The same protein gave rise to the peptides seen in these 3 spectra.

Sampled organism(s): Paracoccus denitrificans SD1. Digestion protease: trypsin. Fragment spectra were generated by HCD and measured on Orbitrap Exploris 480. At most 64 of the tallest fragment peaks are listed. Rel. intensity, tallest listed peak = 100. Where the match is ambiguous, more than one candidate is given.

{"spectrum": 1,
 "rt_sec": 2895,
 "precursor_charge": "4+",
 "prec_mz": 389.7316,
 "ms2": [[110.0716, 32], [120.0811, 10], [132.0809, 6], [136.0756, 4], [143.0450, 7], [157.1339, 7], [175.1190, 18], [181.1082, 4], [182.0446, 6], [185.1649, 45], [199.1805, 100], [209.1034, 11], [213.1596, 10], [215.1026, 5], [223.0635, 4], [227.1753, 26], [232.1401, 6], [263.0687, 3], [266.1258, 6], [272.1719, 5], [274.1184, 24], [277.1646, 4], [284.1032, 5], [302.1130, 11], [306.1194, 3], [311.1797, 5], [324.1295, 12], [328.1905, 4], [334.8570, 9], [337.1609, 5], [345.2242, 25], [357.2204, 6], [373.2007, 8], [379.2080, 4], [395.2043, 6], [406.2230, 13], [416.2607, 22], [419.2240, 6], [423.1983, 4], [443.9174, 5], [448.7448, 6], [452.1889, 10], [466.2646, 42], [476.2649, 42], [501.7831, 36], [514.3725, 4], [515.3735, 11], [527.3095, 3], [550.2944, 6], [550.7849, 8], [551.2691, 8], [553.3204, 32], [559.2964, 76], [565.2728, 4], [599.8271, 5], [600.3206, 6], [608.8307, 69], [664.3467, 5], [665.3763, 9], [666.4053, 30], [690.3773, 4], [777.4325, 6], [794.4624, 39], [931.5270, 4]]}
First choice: IIIVDAHQIHAGIR - 0.99
Labelled peaks: 110.0716: H immonium; 175.1190: y1; 181.1082: int(AH-CO); 185.1649: int(IV-CO); 199.1805: a2; 209.1034: int(AH); 213.1596: int(IV); 215.1026: int(VD); 227.1753: b2; 266.1258: int(HQ); 277.1646: y5++; 311.1797: y8+++; 324.1295: int(DAH); 334.8570: y9+++; 337.1609: int(AHQ); 345.2242: y3; 373.2007: y10+++; 379.2080: int(HQI); 406.2230: y11+++; 416.2607: y4; 423.1983: int(VDAH); 443.9174: y12+++; 452.1889: int(DAHQ); 466.2646: y8++; 501.7831: y9++; 550.2944: y10-H2O++; 550.7849: y10-NH3++; 553.3204: y5; 559.2964: y10++; 599.8271: y11-H2O++; 600.3206: y11-NH3++; 608.8307: y11++; 665.3763: y12++; 666.4053: y6; 777.4325: y7-NH3; 794.4624: y7; 931.5270: y8

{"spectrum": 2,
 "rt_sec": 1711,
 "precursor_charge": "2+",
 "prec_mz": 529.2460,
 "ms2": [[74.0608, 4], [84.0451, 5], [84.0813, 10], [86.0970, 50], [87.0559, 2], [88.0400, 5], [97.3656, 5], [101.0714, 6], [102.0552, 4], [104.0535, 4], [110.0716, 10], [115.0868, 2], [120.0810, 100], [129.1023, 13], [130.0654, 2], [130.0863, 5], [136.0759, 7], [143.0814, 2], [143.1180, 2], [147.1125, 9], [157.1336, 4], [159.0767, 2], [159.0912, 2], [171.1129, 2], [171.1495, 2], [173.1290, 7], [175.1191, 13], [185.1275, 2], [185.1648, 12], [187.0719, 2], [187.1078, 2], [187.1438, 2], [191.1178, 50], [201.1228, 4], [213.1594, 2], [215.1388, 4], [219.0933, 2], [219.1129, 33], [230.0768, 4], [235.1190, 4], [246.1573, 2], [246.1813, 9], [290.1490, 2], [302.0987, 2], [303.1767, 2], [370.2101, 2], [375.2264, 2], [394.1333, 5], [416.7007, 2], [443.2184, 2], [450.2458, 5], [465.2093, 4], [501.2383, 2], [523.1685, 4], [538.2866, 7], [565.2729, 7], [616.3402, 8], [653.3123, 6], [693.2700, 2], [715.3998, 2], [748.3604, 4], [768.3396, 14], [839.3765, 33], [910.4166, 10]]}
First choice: FAADDYEVK - 0.99
Labelled peaks: 84.0451: E-H2O immonium; 84.0813: K-NH3 immonium; 88.0400: D immonium; 102.0552: E immonium; 115.0868: int(AA-CO); 120.0810: F immonium; 129.1023: y1-H2O; 130.0863: y1-NH3; 136.0759: Y immonium; 143.0814: int(AA); 147.1125: y1; 159.0767: int(AD-CO); 187.0719: int(AD); 191.1178: a2; 219.1129: b2; 246.1813: y2; 290.1490: b3; 302.0987: int(ADD); 375.2264: y3; 523.1685: int(DDYE); 538.2866: y4; 653.3123: y5; 768.3396: y6; 839.3765: y7; 910.4166: y8

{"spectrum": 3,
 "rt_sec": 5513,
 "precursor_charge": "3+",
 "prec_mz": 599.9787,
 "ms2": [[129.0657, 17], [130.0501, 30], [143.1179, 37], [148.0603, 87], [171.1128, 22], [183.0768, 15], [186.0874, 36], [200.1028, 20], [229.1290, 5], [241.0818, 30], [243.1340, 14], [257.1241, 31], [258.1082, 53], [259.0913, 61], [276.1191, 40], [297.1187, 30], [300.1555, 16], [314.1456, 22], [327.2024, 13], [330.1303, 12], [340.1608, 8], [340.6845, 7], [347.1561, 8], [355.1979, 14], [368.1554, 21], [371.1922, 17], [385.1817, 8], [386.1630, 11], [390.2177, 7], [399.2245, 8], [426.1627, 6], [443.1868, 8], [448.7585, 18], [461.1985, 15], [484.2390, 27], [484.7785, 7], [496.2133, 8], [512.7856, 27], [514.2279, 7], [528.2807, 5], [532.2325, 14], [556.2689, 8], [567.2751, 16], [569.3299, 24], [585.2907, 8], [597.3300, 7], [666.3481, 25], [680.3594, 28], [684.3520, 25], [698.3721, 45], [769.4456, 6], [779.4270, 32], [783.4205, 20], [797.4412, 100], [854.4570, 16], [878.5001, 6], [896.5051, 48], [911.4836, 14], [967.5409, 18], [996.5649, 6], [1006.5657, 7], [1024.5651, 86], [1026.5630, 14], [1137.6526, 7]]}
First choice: IPSGIETVVAGIEAGGAQE - 0.99
Labelled peaks: 129.0657: int(AG); 130.0501: y1-H2O; 143.1179: int(GI-CO); 148.0603: y1; 171.1128: int(GI); 186.0874: int(AGG); 200.1028: int(AQ); 243.1340: int(IE); 257.1241: int(GAQ); 258.1082: y2-H2O; 259.0913: y2-NH3; 276.1191: y2; 300.1555: int(GIE); 314.1456: int(GGAQ); 327.2024: a4; 330.1303: y3-NH3; 347.1561: y3; 355.1979: b4; 371.1922: int(AGIE); 386.1630: y4-H2O; 443.1868: y5-H2O; 461.1985: y5; 484.2390: int(PSGIE); 514.2279: y6-H2O; 532.2325: y6; 569.3299: a6; 585.2907: int(PSGIET); 597.3300: b6; 680.3594: b7-H2O; 698.3721: b7; 769.4456: a8; 779.4270: b8-H2O; 797.4412: b8; 878.5001: b9-H2O; 896.5051: b9; 967.5409: b10; 1006.5657: b11-H2O; 1024.5651: b11; 1137.6526: b12

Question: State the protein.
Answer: Periplasmic binding protein (Pden_2980, A1B6B9).

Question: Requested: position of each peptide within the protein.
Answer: FAADDYEVK (275-283), IIIVDAHQIHAGIR (304-317), IPSGIETVVAGIEAGGAQE (318-336).

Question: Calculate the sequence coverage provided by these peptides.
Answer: Covered: 42 of 336 residues = 12%.